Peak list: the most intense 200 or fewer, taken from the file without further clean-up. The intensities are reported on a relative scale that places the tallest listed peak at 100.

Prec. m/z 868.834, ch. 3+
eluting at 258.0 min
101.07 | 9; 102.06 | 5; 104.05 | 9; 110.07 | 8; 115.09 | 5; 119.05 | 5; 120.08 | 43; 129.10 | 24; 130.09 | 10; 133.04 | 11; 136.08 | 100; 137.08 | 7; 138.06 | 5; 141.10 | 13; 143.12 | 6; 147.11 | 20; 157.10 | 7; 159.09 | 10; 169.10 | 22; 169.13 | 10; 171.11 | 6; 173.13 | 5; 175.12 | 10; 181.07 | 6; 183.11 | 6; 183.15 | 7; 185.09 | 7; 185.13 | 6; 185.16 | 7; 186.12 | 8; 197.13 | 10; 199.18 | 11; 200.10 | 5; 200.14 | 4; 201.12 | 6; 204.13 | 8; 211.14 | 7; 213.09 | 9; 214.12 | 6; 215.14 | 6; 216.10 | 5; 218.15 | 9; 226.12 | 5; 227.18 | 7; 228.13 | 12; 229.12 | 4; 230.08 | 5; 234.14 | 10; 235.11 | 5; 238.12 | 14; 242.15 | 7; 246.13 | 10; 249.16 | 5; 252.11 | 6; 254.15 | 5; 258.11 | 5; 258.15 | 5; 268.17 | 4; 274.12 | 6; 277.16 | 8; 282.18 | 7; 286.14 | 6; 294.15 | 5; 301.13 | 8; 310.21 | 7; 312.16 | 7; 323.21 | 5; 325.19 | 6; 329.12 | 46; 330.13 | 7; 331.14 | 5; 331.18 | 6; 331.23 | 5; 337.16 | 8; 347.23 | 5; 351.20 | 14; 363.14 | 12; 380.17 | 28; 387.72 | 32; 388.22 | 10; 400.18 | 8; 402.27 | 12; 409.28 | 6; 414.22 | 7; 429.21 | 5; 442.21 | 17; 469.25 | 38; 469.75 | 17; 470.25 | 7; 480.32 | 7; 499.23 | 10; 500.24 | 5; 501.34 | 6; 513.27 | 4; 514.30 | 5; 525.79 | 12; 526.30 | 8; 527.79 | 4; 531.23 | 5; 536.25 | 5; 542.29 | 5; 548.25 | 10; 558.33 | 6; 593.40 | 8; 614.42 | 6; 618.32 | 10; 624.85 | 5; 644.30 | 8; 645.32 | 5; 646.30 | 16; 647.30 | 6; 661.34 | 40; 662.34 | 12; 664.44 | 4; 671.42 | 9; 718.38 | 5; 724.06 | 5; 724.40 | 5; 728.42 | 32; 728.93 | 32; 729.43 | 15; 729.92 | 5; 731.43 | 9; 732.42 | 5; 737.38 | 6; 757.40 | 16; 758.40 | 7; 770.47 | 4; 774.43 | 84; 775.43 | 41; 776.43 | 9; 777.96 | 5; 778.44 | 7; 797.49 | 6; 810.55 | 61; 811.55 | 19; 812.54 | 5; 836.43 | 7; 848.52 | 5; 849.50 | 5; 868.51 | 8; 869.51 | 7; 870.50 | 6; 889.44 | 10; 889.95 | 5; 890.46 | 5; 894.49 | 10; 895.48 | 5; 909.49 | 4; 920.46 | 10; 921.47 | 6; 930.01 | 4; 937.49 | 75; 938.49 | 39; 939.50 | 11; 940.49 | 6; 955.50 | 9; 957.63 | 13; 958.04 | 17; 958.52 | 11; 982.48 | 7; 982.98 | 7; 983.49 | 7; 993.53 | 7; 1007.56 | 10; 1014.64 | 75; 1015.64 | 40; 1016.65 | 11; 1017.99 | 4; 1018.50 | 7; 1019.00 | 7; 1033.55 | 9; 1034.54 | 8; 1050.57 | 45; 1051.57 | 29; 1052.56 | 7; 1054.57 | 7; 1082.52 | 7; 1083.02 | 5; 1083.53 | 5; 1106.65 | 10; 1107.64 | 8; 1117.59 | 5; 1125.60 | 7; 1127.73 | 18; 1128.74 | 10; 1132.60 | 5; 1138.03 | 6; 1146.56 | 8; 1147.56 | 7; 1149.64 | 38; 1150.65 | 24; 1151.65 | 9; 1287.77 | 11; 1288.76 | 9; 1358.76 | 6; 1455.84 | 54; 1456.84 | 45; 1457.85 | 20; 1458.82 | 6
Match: [+43.0058]-HAQPALLYLVPAC[+57.0215]IGFPVLVALAK
Confidence: 99%
Mods: carbamylation on the N-terminus and carbamidomethylation on C13; Monoisotopic mass: 2603.4662 Da; Protein match: Signal peptide peptidase (HM13, Q8TCT9); Stretches of unproven order: P4-A5, P11-A12, G15-F16, P17-V18
Fragment annotation: y1+ 147.11 | y2+ 218.15 | y3+ 331.23 | y4+ 402.27 | y5+ 501.34 | y6+ 614.42 | y8+ 810.55 | y10+ 1014.64 | y11+ 1127.73 | y12+ 1287.77 | y14+ 1455.84 | y14++ 728.42 | y15++ 777.96 | b1+ 181.07 | b2+ 252.11 | b3+ 380.17 | b5+ 548.25 | b6+ 661.34 | b6++ 331.18 | b7+ 774.43 | b7++ 387.72 | b8+ 937.49 | b8++ 469.25 | b9+ 1050.57 | b9++ 525.79 | b10+ 1149.64 | b19++ 1052.56 | y1-H2O+ 129.10 | y1-NH3+ 130.09 | y2-H2O+ 200.14 | y2-NH3+ 201.12 | b3-NH3+ 363.14 | b5-NH3+ 531.23 | b7-NH3+ 757.40 | b8-NH3+ 920.46 | b9-NH3+ 1033.55 | b10-NH3+ 1132.60 | int PA-CO 141.10 | int IG-CO 143.12 | int PA 169.10 | int VP-CO 169.13 | int IG 171.11 | int AL 185.13 | int VP 197.13 | int LL-CO 199.18 | int AQ 200.10 | int QP 226.12 | int LL 227.18 | int C[+57.0215]I-CO 246.13 | int LY-CO 249.16 | int VPA 268.17 | int C[+57.0215]I 274.12 | int LY 277.16 | int PAL 282.18 | int LVP 310.21 | int PVLV 409.28 | int PAC[+57.0215]I 442.21 | int PVLVA 480.32 | int PAC[+57.0215]IG 499.23 | int PALLY 558.33 | int PVLVAL 593.40 | imm. Q 101.07 | imm. H 110.07 | imm. F 120.08 | imm. C(cam) 133.04 | imm. Y 136.08 | imm. Y iso1 137.08 | b7++ iso1 388.22 | b8++ iso1 469.75 | b8++ iso2 470.25 | b9++ iso1 526.30 | b6+ iso1 662.34 | y14++ iso1 728.93 | y14++ iso2 729.43 | b7-NH3+ iso1 758.40 | b7+ iso1 775.43 | b7+ iso2 776.43 | y8+ iso1 811.55 | b8-NH3+ iso1 921.47 | b8+ iso1 938.49 | b8+ iso2 939.50 | y10+ iso1 1015.64 | b9-NH3+ iso1 1034.54 | b9+ iso1 1051.57 | y11+ iso1 1128.74 | b10+ iso1 1150.65 | b10+ iso2 1151.65 | y12+ iso1 1288.76 | y14+ iso1 1456.84 | y14+ iso2 1457.85

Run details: The sample was sourced from Homo sapiens. Sample conditions: material: cell line; strain: SNU119. The digestion used trypsin. Fragment ions were generated by HCD.